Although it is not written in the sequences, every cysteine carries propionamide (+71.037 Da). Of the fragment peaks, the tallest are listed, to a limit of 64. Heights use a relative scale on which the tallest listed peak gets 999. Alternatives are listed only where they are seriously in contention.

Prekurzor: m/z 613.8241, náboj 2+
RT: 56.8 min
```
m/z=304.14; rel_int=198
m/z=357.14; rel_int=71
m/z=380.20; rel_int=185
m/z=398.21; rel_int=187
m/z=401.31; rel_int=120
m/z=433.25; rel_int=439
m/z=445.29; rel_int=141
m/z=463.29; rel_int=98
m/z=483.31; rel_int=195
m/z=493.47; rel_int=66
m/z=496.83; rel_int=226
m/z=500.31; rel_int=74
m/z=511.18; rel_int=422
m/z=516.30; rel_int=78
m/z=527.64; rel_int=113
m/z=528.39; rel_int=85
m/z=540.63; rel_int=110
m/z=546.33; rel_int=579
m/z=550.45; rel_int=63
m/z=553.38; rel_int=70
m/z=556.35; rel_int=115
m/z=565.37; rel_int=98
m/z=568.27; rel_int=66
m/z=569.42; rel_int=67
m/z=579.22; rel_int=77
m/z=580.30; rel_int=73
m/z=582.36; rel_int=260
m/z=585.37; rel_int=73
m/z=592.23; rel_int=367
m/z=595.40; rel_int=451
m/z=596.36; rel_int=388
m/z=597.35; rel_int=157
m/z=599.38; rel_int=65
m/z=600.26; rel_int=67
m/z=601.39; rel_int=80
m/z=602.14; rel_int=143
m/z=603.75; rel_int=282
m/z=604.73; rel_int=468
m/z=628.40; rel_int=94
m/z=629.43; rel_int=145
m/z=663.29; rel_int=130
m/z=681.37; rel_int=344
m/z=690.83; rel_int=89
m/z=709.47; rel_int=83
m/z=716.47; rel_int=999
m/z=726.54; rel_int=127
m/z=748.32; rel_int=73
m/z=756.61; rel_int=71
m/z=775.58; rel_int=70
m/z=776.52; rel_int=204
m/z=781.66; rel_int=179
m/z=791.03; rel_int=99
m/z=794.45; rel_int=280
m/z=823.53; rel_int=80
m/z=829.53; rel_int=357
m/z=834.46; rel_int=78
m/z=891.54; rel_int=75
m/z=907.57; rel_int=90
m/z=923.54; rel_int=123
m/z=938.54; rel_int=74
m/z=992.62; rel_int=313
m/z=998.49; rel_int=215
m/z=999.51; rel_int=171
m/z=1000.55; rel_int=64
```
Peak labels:
304.14 y2
380.20 b3-18
398.21 b3
433.25 y3
483.31 a4
496.83 y8(2+)
511.18 b4
546.33 y4
582.36 a5
599.38 y5-18
600.26 y5-17
604.73 prec-18(2+)
663.29 b6-18
681.37 b6
716.47 y6
776.52 b7-18
794.45 b7
829.53 y7
923.54 b8
992.62 y8
Assignment: FSYLVALEER [very strong]
Monoisotopic mass: 1225.6343 Da
Precursor error: -0.5 ppm
Explained intensity: 53%
Backbone bonds with an ion: 6 of 9
Observed mass: 1225.634 Da
Residues the ladder does not order: F1-S2, V5-A6, E9-R10

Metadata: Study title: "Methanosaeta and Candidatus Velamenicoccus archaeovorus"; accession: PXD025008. Conditions of this sample: run type: fraction series; organism: Methanosaeta and Candidatus Velamenicoccus archaeovorus (enrichment culture); material: cells; medium: methanogenic medium with limonene as carbon source; extract: 10 000 S pellet (10kS cells); fraction: gel slice 04. Proteins were digested with trypsin. Acquired on LTQ Orbitrap Velos with CID. Fragment m/z values are accurate only to about 0.5.